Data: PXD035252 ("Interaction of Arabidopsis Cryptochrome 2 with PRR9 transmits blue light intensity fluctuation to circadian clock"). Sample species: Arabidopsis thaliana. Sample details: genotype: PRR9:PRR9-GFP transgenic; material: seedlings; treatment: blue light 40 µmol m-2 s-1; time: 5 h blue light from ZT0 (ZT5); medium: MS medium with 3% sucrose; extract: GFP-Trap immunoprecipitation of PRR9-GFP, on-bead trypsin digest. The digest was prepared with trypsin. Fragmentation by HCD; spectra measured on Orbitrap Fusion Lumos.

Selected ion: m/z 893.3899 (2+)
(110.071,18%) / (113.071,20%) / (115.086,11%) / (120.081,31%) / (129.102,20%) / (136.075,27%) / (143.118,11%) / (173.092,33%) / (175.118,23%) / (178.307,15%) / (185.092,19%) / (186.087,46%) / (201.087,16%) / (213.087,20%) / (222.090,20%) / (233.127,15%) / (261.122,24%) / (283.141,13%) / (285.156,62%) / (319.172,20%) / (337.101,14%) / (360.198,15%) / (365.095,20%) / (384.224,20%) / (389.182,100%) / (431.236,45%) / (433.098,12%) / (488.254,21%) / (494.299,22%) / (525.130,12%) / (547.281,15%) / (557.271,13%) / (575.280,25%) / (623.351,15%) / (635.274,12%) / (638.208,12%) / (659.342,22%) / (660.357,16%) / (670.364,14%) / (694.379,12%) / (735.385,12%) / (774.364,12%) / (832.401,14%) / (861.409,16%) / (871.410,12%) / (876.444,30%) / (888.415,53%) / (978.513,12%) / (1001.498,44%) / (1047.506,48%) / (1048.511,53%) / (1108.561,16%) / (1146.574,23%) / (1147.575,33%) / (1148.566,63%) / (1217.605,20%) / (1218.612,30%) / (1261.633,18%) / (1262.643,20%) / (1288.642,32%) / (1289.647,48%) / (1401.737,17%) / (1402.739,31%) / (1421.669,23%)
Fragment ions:
120.081	imm(F)
175.118	y1
186.087	internal-GAG
337.101	a2
360.198	y4
365.095	b2
431.236	y5
525.130	b3
638.208	b4
659.342	y7
774.364	y8
888.415	y9
1001.498	y10
1148.566	y11
1261.633	y12
1262.643	y12 13C
1421.669	y13
Leading candidate: [Carbamidomethyl]-M[Oxidation]C[Carbamidomethyl]C[Carbamidomethyl]LFINDLDAGAGR
Match probability: 90%
Modifications: carbamidomethylation on the N-terminus, oxidation on M1, carbamidomethylation on C2 and carbamidomethylation on C3
Calculated monoisotopic mass: 1784.7644 Da
Share of listed intensity explained: 30%
Bond coverage: 10 of 14
Residues whose order the peaks leave open: M1-C2, L9-D10, G12-G14